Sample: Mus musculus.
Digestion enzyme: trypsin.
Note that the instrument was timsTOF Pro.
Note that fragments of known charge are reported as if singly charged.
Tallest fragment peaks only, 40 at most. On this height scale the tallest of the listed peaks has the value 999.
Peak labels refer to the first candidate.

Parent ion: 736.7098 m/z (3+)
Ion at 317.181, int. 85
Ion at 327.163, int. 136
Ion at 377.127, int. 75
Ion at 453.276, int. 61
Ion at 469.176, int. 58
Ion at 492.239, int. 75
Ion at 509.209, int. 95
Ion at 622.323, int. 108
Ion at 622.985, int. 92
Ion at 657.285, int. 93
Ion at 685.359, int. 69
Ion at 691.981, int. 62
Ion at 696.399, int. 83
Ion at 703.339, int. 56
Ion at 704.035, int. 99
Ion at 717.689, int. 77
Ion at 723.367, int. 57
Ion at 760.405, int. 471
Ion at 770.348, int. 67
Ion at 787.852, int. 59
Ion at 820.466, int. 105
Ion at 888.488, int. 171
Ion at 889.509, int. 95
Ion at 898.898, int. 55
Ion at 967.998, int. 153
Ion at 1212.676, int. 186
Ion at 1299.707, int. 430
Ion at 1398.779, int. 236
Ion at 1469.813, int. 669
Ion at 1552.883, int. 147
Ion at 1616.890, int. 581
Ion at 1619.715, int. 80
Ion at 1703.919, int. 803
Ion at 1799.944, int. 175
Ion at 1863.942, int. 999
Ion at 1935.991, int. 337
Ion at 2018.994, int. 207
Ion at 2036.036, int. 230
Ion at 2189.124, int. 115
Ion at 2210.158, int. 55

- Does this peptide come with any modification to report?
  Yes, it is modified: carbamidomethylation on C5 and oxidation on M16.

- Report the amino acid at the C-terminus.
  K, that is, lysine.

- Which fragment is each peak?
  {"760.405": "y6", "888.488": "y7 +K", "1212.676": "y10 +PNL", "1299.707": "y11 +S", "1398.779": "y12 +V", "1469.813": "y13 +A", "1616.890": "y14 +F", "1703.919": "y15 +S", "1863.942": "y16 +C[Carbamidomethyl]", "967.998": "y17++ +A", "2036.036": "y18 +T", "696.399": "y6-CH4SO", "1552.883": "y14-CH4SO", "1799.944": "y16-CH4SO", "2018.994": "y18-NH3", "327.163": "b4-H2O"}

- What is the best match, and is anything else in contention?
  ATTAC[Carbamidomethyl]SFAVSPNLKPM[Oxidation]QQIK
Reliability: near certain
Lower-ranked matches: none in contention

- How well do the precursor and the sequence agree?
  m/z calculated: 736.7099. Resulting error: -0.1 ppm.